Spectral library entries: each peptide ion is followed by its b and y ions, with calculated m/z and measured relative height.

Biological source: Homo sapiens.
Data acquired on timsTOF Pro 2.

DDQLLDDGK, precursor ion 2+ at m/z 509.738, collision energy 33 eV
[204.134,42%] = y2
[319.161,39%] = y3
[359.120,10%] = b3
[434.188,100%] = y4
[472.204,16%] = b4
[547.272,4%] = y5
[660.356,10%] = y6
[788.415,29%] = y7
[903.442,13%] = y8

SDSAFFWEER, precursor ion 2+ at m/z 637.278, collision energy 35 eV
[290.098,50%] = b3
[304.162,31%] = y2
[433.204,36%] = y3
[619.283,30%] = y4
[766.352,100%] = y5
[913.420,39%] = y6
[984.457,16%] = y7
[1071.489,59%] = y8

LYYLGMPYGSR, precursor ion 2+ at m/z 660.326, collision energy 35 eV
[277.155,41%] = b2
[440.218,24%] = b3
[482.236,22%] = y4
[579.289,49%] = y5
[710.329,12%] = y6
[767.350,100%] = y7
[880.435,72%] = y8
[1043.498,62%] = y9
[1206.561,17%] = y10

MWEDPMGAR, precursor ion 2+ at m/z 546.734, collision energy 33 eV
[303.178,31%] = y3
[318.127,40%] = b2
[434.218,30%] = y4
[531.271,100%] = y5
[562.197,20%] = b4
[646.298,27%] = y6
[775.340,36%] = y7
[790.290,25%] = b6
[961.420,37%] = y8

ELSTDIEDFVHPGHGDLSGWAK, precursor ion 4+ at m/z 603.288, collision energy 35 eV
[243.134,95%] = b2
[404.229,30%] = y3
[461.251,52%] = y4
[485.741,69%] = y9++
[546.241,73%] = b5
[548.283,33%] = y5
[562.778,95%] = y11++
[631.307,100%] = y12++
[659.325,61%] = b6
[661.367,73%] = y6
[680.841,26%] = y13++
[754.376,41%] = y14++
[776.394,40%] = y7
[811.889,38%] = y15++
[833.415,75%] = y8
[876.410,38%] = y16++
[932.952,52%] = y17++
[970.474,8%] = y9
[990.466,62%] = y18++
[1027.496,22%] = y10
[1084.506,39%] = y20++
[1124.548,74%] = y11
[1261.607,7%] = y12
[1622.771,51%] = y15

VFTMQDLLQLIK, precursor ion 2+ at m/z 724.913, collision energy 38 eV
[247.144,7%] = b2
[260.197,100%] = y2
[348.192,59%] = b3
[373.281,39%] = y3
[501.340,50%] = y4
[614.424,59%] = y5
[727.508,36%] = y6
[835.402,65%] = b7
[842.535,53%] = y7
[970.593,38%] = y8
[1101.634,56%] = y9
[1202.681,57%] = y10
[1349.750,44%] = y11

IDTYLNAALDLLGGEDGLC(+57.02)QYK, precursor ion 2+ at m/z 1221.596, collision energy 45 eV
[438.235,64%] = y3
[606.313,63%] = b5
[791.393,63%] = b7
[1012.440,100%] = y8
[1069.462,23%] = y9
[1126.483,49%] = y10
[1203.626,28%] = b11
[1373.731,30%] = b13
[1430.753,51%] = b14
[1467.678,9%] = y13

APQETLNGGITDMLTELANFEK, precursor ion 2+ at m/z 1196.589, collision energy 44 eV
[426.198,34%] = b4
[537.267,37%] = y4
[721.388,24%] = y6
[811.394,24%] = b8
[850.430,5%] = y7
[868.416,12%] = b9
[981.500,35%] = b10
[1197.575,100%] = b12
[1581.783,27%] = y14

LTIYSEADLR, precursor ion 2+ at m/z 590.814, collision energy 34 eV
[215.139,65%] = b2
[603.310,70%] = y5
[690.342,93%] = y6
[853.405,52%] = y7
[966.489,21%] = y8
[1067.537,100%] = y9